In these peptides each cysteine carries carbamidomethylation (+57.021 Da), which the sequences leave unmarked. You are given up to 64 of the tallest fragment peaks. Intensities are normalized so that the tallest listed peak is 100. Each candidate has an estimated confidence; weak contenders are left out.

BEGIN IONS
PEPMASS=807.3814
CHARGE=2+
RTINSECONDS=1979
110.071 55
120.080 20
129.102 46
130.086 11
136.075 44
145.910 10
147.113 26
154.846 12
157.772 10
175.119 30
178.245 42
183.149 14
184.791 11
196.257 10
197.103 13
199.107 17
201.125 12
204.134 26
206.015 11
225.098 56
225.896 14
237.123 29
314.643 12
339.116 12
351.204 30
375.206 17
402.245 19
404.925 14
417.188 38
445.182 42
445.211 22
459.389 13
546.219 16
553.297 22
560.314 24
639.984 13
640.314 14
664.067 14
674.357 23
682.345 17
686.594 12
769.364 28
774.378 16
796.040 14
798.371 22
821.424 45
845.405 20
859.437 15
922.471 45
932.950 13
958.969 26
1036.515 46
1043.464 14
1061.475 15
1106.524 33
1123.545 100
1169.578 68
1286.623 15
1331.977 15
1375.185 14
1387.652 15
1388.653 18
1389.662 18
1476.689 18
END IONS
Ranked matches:
  EPTYSNTFNGTGGIR | 99%
Mods: none
Calculated monoisotopic mass: 1612.7481 Da
Precursor error: +0.1 ppm
Share of listed intensity explained: 34%
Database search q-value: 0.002
Specificity: one end was not made by the enzyme
What each peak is: 120.080 -> imm. F | 136.075 -> imm. Y | 175.119 -> y1 | 199.107 -> a2 | 402.245 -> y4 | 560.314 -> y6 | 674.357 -> y7 | 798.371 -> p-H2O²⁺ | 821.424 -> y8 | 922.471 -> y9 | 1036.515 -> y10 | 1106.524 -> y11-NH3 | 1123.545 -> y11 | 1387.652 -> y13 | 1388.653 -> y13+i | 1389.662 -> y13+2i

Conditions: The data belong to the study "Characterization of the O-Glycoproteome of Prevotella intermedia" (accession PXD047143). The sample derives from Prevotella intermedia ATCC 25611 = DSM 20706. Protein digestion was performed with trypsin. The experiment used Orbitrap Fusion Lumos as its mass spectrometer.